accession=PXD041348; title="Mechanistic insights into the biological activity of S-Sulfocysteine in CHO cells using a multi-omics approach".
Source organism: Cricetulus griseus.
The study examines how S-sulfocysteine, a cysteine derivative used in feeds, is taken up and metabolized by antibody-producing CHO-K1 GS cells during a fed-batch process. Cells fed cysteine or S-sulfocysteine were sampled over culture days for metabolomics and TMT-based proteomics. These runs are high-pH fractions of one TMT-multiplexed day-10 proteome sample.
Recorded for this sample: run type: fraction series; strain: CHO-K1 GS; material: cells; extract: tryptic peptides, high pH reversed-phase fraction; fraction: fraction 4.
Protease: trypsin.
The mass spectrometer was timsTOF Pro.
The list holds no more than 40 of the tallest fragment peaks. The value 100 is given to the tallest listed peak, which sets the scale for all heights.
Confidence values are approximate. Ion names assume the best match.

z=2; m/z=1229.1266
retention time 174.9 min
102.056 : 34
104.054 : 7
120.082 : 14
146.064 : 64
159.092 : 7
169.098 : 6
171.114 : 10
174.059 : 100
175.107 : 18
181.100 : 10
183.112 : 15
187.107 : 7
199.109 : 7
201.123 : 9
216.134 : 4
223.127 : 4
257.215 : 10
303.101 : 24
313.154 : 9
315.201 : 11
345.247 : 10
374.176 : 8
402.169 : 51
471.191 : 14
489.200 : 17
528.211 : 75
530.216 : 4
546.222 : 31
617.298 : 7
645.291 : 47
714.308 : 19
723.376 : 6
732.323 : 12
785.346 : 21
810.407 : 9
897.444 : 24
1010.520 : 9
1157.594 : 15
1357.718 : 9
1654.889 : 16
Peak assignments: 723.376 -> y6 | 810.407 -> y7 +S | 897.444 -> y8 +S | 1010.520 -> y9 +I | 1157.594 -> y10 +F | 1357.718 -> y12 +TV | 1654.889 -> y15 +PTV | 174.059 -> b1 +[Acetyl]-M | 303.101 -> b2 +E | 402.169 -> b3 +V | 489.200 -> b4 +S | 546.222 -> b5 +G | 645.291 -> b6 +V | 732.323 -> b7 +S | 471.191 -> b4-H2O | 528.211 -> b5-H2O | 714.308 -> b7-H2O | 785.346 -> b8-H2O | 146.064 -> a1 | 374.176 -> a3 | 617.298 -> a6 | 169.098 -> int(AP) | 171.114 -> int(PT-CO) | 183.112 -> int(TV-H2O) | 187.107 -> int(VS) | 199.109 -> int(PT) | 201.123 -> int(TV) | 102.056 -> imm. E | 104.054 -> imm. M | 120.082 -> imm. F
Peptide call: [Acetyl]-MEVSGVSAPTVTVFISSSLNSFR
Confidence in the match: very high
Modifications: acetylation on the N-terminus | Elemental formula: C108H173N27O36S | Calculated monoisotopic mass: 2456.2257 Da | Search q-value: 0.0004 | Source protein: Tubulin-folding cofactor B (Tbcb, A0A9J7GNU9) | Position in protein: 1-23 | Residues the ladder does not order: P9-V11, T12-V13, S18-R23